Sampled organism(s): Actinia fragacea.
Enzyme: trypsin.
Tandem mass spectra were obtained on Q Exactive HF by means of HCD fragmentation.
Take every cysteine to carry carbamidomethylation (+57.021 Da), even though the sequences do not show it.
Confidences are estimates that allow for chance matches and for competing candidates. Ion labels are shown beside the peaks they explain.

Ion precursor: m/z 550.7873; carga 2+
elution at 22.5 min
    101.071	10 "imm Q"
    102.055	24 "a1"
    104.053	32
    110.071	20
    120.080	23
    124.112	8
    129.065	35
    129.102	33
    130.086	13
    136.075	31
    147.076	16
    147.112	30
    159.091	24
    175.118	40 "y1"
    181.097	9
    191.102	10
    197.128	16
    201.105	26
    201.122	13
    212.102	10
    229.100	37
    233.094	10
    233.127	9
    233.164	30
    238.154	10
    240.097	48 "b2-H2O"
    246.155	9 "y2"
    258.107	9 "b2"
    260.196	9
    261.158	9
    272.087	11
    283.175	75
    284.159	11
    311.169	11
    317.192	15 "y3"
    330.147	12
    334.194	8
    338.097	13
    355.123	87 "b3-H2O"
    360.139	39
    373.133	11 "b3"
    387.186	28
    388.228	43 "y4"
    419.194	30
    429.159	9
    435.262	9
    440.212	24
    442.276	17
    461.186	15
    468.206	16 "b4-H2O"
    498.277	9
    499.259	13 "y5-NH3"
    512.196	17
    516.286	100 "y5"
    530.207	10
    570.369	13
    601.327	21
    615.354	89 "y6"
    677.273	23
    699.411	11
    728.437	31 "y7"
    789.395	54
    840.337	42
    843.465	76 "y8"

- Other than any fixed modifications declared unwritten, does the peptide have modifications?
  No reportable modification.

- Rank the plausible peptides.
  EQDLVQAAAR [99%]

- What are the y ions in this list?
  y1, y2, y3, y4, y5, y6, y7 and y8.

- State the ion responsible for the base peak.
  That peak, m/z 516.286, is y5: the last 5 residues (QAAAR), charge 1+.

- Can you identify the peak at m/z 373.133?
  m/z 373.133 is b3: the first 3 residues (EQD), charge 1+.